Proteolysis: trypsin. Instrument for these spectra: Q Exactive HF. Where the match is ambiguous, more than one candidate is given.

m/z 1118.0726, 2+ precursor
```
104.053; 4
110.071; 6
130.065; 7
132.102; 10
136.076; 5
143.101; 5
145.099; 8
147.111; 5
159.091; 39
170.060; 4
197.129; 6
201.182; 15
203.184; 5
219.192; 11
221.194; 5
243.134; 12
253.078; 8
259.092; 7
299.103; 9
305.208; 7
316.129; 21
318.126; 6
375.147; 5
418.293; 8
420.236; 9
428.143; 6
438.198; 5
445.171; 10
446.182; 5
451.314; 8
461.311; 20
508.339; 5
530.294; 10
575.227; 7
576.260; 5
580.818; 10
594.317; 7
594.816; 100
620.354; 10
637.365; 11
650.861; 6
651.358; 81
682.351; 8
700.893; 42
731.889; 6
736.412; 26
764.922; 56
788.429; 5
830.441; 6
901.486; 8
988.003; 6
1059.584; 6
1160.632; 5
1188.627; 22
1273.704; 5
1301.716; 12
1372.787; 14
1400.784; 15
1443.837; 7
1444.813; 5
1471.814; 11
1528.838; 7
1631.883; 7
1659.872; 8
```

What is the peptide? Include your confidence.
[+304.2054]-RPQSSAQEIVAGMWEEL, probability 99%

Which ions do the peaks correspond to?
132.102 is y1, 576.260 is y4, 461.311 is b1, 1059.584 is b7, 1188.627 is b8, 594.816 is b8++, 1301.716 is b9, 651.358 is b9++, 1400.784 is b10, 700.893 is b10++, 1471.814 is b11, 736.412 is b11++, 1528.838 is b12, 764.922 is b12++, 1659.872 is b13, 830.441 is b13++, 988.003 is b15++, 243.134 is y2-H2O, 1160.632 is a8, 1372.787 is a10, 1631.883 is a13, 259.092 is internal-EE, 316.129 is internal-WE, 318.126 is internal-MW, 375.147 is internal-GMW, 445.171 is internal-WEE, 446.182 is internal-AGMW, 104.053 is M immonium, 159.091 is W immonium

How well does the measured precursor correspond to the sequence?
Expected m/z 1118.0727; deviation -0.1 ppm.